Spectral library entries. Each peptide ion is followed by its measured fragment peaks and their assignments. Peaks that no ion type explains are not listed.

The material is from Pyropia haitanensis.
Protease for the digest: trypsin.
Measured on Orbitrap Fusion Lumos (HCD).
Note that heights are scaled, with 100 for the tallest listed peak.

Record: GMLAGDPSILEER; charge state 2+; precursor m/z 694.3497
(157.134, 4.2)(int LA-CO) (161.075, 13.1)(a(2))
(175.120, 7.4)(y(1)) (185.128, 7.8)(int LA)
(189.069, 16.1)(b(2)) (302.154, 19.4)(b(3))
(304.158, 5.2)(y(2)) (746.408, 6.4)(y(6))
(843.462, 100.0)(y(7)) (1015.507, 39.1)(y(9))
(1086.550, 36.6)(y(10)) (1199.619, 5.7)(y(11))
Assignment confidence: very high, 99%